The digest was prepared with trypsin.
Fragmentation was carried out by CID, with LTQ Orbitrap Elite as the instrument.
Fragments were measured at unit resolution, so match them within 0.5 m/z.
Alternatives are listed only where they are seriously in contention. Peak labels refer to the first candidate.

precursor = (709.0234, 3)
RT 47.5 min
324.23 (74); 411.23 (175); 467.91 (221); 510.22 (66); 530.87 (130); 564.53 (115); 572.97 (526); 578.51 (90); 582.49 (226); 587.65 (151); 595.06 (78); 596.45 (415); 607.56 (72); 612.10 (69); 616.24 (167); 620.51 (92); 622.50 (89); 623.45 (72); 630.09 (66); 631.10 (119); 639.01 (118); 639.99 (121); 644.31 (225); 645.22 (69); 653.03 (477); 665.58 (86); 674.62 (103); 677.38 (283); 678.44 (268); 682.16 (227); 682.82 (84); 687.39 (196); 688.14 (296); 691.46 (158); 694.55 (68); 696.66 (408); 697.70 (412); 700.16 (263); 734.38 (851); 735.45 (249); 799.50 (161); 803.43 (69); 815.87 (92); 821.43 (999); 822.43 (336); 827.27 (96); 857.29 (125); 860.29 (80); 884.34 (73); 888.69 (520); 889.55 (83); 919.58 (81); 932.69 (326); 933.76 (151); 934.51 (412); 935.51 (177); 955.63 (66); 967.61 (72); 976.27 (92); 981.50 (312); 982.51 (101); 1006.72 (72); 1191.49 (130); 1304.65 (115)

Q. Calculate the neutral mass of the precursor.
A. 2124.048 Da, which is the difference m/z − 1.00728 multiplied by 3.

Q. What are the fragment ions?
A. 677.38: y6 | 734.38: y7 +G | 821.43: y8 +S | 411.23: y8++ | 934.51: y9 +I | 467.91: y9++ | 572.97: y11++ +PI | 860.29: y16++ | 888.69: y17++ +G | 981.50: b8 | 1191.49: b10 +PI | 596.45: b10++ | 1304.65: b11 +I | 653.03: b11++ | 696.66: b12++ +S | 827.27: b15++ +GGM(ox) | 919.58: b17++ +NA | 976.27: b18++ +L | 803.43: y8-H2O | 530.87: b9-H2O++ | 687.39: b12-H2O++ | 735.45: y7 M+1 | 822.43: y8 M+1 | 935.51: y9 M+1 | 982.51: b8 M+1

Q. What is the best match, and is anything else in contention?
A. WYGM(ox)KPTTPIISGGM(ox)NALR [firm]